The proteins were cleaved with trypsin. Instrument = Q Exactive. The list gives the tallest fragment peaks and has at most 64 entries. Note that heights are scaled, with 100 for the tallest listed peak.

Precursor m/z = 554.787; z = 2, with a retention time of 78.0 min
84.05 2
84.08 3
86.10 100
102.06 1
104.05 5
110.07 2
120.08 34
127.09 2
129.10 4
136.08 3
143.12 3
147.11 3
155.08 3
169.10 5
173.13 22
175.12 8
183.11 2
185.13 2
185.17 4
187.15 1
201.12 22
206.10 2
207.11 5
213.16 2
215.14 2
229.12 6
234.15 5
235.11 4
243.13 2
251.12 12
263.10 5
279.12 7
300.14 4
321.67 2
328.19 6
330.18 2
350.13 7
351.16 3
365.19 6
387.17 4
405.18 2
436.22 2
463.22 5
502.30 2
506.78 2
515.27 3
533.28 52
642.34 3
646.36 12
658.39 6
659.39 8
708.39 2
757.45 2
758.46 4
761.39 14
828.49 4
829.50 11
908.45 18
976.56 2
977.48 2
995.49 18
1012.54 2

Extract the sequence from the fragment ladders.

The 2+ precursor ion, m/z 554.787, has neutral mass 1107.559 Da.

y series (read from the C-terminus; start 19.018, water plus a proton):
y1 147.11: +128.09 = K
y2 234.15: +87.04 = S
y3 365.19: +131.04 = M
y4 436.22: +71.03 = A
y5 533.28: +97.06 = P
y6 646.36: +113.08 = L/I
y7 761.39: +115.03 = D
y8 908.45: +147.06 = F
y9 995.49: +87.04 = S
Delta (MH+ - last y): 113.08 = L/I

b-ion ladder, read starting at the N-terminus, from a single proton (1.007):
b2 201.12: +200.11 = a gap (could be L/I + S, or T + V, in either order)
b4 463.22: +262.10 = a gap (could be D + F, or M + M, in either order)

Matched peptide: ISFDIPAMSK. Calculated mass: 1107.563 Da. Note that the steps do not separate L from I.

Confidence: 0.99
Interpreted peaks: 84.08 [K-NH3 immonium], 86.10 [L/I immonium], 104.05 [M immonium], 120.08 [F immonium], 129.10 [y1-H2O+], 147.11 [y1+], 169.10 [internal PA], 173.13 [a2+], 183.11 [b2-H2O+], 201.12 [b2+], 207.11 [internal SF-CO], 229.12 [internal DI], 234.15 [y2+], 235.11 [internal SF], 263.10 [internal FD], 300.14 [internal PAM], 330.18 [b3-H2O+], 365.19 [y3+], 387.17 [internal PAMS], 436.22 [y4+], 463.22 [b4+], 515.27 [y5-H2O+], 533.28 [y5+], 646.36 [y6+], 761.39 [y7+], 908.45 [y8+], 977.48 [y9-H2O+], 995.49 [y9+]
Further peaks fit a co-eluting peptide: MFAVGVVIDR, 2+, precursor 553.80. Ions: 175.12 [y1+], 279.12 [b2+], 502.30 [y4+], 658.39 [y6+], 757.45 [y7+], 828.49 [y8+]